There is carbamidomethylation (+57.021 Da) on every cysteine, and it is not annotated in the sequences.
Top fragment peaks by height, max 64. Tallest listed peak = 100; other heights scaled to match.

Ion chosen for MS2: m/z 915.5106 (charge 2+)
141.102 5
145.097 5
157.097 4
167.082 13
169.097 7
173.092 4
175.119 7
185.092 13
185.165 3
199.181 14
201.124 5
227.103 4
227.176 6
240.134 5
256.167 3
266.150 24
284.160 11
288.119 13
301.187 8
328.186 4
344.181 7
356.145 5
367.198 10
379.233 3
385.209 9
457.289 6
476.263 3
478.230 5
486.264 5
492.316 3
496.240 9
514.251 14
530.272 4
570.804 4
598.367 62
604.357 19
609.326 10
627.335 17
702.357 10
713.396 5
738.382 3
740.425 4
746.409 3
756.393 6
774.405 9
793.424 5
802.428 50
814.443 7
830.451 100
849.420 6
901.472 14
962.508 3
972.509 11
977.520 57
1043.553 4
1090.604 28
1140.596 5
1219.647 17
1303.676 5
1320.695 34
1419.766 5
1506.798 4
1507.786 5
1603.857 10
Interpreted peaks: 301.187 = y3; 457.289 = y4; 604.357 = y5; 830.451 = y7; 977.520 = y8; 1090.604 = y9; 1219.647 = y10; 1320.695 = y11; 1419.766 = y12; 1506.798 = y13; 1603.857 = y14; 802.428 = y14(2+); 227.176 = b2; 740.425 = b7; 284.160 = y3-NH3; 1303.676 = y11-NH3; 793.424 = y14-H2O(2+); 492.316 = b5-H2O; 199.181 = a2; 157.097 = internal-PS-CO; 167.082 = internal-PS-H2O; 185.092 = internal-PS; 201.124 = internal-VT; 227.103 = internal-PE; 344.181 = internal-TEL; 385.209 = internal-PSVT; 514.251 = internal-PSVTE; 530.272 = internal-PEFR; 627.335 = internal-PSVTEL
Proposed peptides:
  LLPSVTELFPEFRPGK (99%)
Backbone bonds with an ion: 11 of 15 | Observed mass: 1829.007 Da | Order taken from the database: P10-E11, P14-K16

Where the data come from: The analysed material came from Homo sapiens. The digest was prepared with trypsin. Frag. method: HCD.